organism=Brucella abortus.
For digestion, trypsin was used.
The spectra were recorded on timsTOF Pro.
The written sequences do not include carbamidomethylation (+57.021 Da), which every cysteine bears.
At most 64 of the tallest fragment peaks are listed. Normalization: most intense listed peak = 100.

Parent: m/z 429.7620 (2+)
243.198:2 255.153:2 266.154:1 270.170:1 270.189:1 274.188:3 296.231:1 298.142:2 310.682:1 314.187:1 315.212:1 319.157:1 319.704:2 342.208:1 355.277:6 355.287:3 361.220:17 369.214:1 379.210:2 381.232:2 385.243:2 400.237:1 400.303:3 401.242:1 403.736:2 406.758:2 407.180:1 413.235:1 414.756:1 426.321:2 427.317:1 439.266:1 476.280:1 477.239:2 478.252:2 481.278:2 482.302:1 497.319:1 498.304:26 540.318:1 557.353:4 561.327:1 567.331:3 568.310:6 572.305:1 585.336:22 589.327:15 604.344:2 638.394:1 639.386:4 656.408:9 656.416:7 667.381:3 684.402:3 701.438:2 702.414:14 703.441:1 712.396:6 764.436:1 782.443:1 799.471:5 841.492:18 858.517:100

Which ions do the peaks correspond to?
y2 +VR (274.188); y3 +S (361.220); y5 +ID (589.327); y6 +I (702.414); b2 +RI (270.189); b4 +ID (498.304); b5 +S (585.336); b6 +V (684.402); y5-NH3 (572.305); b4-NH3 (481.278); b5-H2O (567.331); b5-NH3 (568.310); b6-NH3 (667.381); a3 (355.277); a6 (656.408); p (858.517)

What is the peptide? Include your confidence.
RIIDSVR [0.98]

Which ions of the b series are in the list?
b2, b4, b5 and b6.